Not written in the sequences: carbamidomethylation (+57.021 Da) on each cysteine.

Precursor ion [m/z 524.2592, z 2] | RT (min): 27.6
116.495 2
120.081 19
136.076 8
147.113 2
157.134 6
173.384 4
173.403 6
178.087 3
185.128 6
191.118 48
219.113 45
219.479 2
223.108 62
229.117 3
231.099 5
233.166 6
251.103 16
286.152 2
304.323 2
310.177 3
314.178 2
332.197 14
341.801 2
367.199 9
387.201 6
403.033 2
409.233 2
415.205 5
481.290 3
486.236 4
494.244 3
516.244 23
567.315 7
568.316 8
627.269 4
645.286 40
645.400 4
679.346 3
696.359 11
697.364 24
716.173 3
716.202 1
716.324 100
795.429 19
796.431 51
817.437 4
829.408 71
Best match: AFLAEERPD (firm)
Modifications: none
Formula: C46H70N12O16
Theoretical neutral mass: 1046.5033 Da
Precursor error: +0.5 ppm
Share of listed intensity explained: 59%
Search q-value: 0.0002
Neutral mass: 1046.504 Da
Order taken from the database: A1-F2, P8-D9
Fragment ions: immonium F (120.08), internal-LA-CO (157.13), internal-LA (185.13), a2 (191.12), b2 (219.11), y2 (231.10), internal-ER (286.15), b3 (332.20), y3 (387.20), y7^2 (415.21), internal-AEER (486.24), y4 (516.24), y5-H2O (627.27), y5 (645.29), y6 (716.32), y7 (829.41)

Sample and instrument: The sample was taken from Ferrimicrobium acidiphilum DSM 19497. Proteins were digested with trypsin. Instrument: Orbitrap Fusion, HCD.